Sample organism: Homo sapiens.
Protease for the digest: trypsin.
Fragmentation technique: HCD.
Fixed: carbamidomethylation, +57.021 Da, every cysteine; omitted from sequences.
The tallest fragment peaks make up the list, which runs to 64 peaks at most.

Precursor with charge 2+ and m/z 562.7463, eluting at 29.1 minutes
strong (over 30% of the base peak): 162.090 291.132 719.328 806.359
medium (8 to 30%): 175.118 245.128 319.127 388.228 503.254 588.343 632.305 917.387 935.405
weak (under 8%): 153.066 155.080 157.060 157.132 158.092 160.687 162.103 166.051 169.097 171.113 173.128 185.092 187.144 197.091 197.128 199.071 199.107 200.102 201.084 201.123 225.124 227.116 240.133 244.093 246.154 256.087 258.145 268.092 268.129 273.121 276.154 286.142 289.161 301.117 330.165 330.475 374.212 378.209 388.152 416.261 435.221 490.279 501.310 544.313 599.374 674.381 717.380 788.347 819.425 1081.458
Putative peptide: (ac)-FESSEEQAR
Probability correct: 0.99
Also possible: none in contention
Mods: acetylation on the N-terminus
Calculated mass: 1123.4782 Da
Cleavages seen: 7 of 8
Protein's organism: Homo sapiens
Observed mass: 1123.478 Da
Fragment ions:
m/z 158.092: y1-NH3+
m/z 162.090: a1+
m/z 175.118: y1+
m/z 200.102: int. QA
m/z 246.154: y2+
m/z 291.132: a2+
m/z 301.117: b2-H2O+
m/z 319.127: b2+
m/z 374.212: y3+
m/z 388.152: b3-H2O+
m/z 503.254: y4+
m/z 719.328: y6+
m/z 788.347: y7-H2O+
m/z 806.359: y7+
m/z 917.387: y8-H2O+
m/z 935.405: y8+